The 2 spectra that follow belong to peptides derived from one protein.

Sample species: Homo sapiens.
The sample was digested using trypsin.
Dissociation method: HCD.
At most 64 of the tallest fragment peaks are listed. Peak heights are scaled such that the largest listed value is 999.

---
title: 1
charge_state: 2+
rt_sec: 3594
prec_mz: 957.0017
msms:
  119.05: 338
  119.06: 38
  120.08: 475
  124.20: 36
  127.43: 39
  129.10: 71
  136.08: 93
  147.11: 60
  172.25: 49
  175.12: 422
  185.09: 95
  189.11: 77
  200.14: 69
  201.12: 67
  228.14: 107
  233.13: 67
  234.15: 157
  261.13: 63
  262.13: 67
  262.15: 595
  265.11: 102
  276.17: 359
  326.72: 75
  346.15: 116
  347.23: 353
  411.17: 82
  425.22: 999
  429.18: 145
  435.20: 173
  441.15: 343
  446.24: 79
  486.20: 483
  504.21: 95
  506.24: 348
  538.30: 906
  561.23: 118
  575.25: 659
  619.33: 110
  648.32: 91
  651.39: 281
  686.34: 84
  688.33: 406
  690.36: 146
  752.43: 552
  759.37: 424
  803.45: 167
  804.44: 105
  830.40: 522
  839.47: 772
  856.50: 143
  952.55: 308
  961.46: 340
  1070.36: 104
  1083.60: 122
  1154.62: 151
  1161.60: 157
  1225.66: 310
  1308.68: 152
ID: (ac)-AMTTGAIAAMLSTILYSR
P(correct): 0.99
Interpreted peaks: 175.12 = y1 | 262.15 = y2 | 425.22 = y3 | 538.30 = y4 | 651.39 = y5 | 752.43 = y6 | 839.47 = y7 | 952.55 = y8 | 1083.60 = y9 | 1154.62 = y10 | 1225.66 = y11 | 346.15 = b3 | 504.21 = b5 | 575.25 = b6 | 688.33 = b7 | 759.37 = b8 | 830.40 = b9 | 961.46 = b10 | 429.18 = b4-H2O | 486.20 = b5-H2O | 201.12 = internal LS | 136.08 = Y immonium

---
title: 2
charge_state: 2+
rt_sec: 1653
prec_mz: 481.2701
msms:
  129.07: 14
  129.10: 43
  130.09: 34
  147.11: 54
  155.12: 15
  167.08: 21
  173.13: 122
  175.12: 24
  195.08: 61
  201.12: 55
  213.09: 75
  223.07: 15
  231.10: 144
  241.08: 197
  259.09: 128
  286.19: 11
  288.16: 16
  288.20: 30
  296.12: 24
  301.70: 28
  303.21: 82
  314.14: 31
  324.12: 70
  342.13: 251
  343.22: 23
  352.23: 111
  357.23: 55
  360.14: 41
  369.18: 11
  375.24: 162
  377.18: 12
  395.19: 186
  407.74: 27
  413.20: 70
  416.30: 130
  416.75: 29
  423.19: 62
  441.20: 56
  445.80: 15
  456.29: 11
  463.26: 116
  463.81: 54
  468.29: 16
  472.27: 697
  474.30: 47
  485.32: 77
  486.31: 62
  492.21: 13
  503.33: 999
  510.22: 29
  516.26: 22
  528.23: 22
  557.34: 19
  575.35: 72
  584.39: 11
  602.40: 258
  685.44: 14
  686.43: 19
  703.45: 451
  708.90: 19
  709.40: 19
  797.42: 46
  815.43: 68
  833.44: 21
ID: EETVSLRK
P(correct): 0.99
Interpreted peaks: 147.11 = y1 | 303.21 = y2 | 416.30 = y3 | 503.33 = y4 | 602.40 = y5 | 301.70 = y5²⁺ | 703.45 = y6 | 352.23 = y6²⁺ | 416.75 = y7²⁺ | 259.09 = b2 | 360.14 = b3 | 815.43 = b7 | 129.10 = y1-H2O | 130.09 = y1-NH3 | 286.19 = y2-NH3 | 485.32 = y4-H2O | 486.31 = y4-NH3 | 584.39 = y5-H2O | 685.44 = y6-H2O | 343.22 = y6-H2O²⁺ | 407.74 = y7-H2O²⁺ | 241.08 = b2-H2O | 342.13 = b3-H2O | 441.20 = b4-H2O | 528.23 = b5-H2O | 797.42 = b7-H2O | 231.10 = a2 | 472.27 = prec-H2O²⁺ | 173.13 = internal TV-CO | 201.12 = internal TV | 288.16 = internal TVS | 357.23 = internal SLR | 456.29 = internal VSLR

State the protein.
Proteasome subunit beta type-1 (PSMB1, P20618).

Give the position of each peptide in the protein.
AMTTGAIAAMLSTILYSR (110-127), EETVSLRK (233-240).

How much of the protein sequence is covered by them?
11% coverage, from 26 of 241 residues.